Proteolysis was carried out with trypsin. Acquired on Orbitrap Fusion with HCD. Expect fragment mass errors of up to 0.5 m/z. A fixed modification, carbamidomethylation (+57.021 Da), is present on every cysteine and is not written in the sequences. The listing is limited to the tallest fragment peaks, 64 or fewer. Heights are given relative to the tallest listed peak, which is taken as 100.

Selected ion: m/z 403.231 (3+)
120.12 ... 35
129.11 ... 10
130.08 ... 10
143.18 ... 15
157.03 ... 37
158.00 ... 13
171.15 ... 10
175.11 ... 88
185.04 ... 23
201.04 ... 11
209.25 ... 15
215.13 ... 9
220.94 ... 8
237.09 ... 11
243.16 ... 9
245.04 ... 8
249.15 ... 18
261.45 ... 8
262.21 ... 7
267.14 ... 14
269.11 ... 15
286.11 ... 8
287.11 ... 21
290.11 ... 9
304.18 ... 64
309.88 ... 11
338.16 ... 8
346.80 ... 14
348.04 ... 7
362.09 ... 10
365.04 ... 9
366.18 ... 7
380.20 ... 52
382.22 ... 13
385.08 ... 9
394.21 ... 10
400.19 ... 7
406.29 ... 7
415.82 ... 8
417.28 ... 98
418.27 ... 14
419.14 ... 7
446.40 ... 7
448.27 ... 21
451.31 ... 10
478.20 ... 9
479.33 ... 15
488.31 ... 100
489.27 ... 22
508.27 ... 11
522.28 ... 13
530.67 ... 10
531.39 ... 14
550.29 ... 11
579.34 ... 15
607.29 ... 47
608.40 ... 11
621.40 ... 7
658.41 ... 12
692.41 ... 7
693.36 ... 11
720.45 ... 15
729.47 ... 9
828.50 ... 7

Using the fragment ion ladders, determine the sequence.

A neutral mass of 1206.671 Da follows from the precursor at m/z 403.231 with charge 3+.

Reading the y ions from the C-terminus, with water plus a proton (19.018) as the start:
y1 175.11: +156.09 = R
y2 304.18: +129.07 = E
y3 417.28: +113.10 = L/I
y4 488.31: +71.03 = A
y6 658.41: +170.10 = a gap that fits A + V, or G + L/I (order open)
y7 729.47: +71.06 = A
y8 828.50: +99.03 = V
Final y -> MH+: 379.18 = an unresolved gap

Start at 1.007 (a proton) and follow the b series from the N-terminus:
b2 243.16: +242.15 = a gap that fits E + L/I, or K/Q + N (order open)
b3 380.20: +137.04 = H
b4 479.33: +99.13 = V
b5 550.29: +70.96 = A
b6 607.29: +57.00 = G
b7 720.45: +113.16 = L/I

That gives [242.15]HVAGLALER; these steps do not settle the rest. Mass does not tell L from I, so L stands for either.

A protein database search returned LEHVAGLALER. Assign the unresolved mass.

The gap of 242.15 is LE, calculated 242.127.
Whole peptide: calculated 1206.672 Da, measured 1206.671.

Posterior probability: 0.99
Annotation:
175.11  y1
209.25  y3^2+
215.13  a2
243.16  b2
287.11  y2-NH3
304.18  y2
380.20  b3
400.19  y3-NH3
417.28  y3
418.27  y3 M+1
451.31  a4
479.33  b4
488.31  y4
489.27  y4 M+1
508.27  b10-H2O^2+
550.29  b5
607.29  b6
608.40  b6 M+1
658.41  y6
720.45  b7
729.47  y7
828.50  y8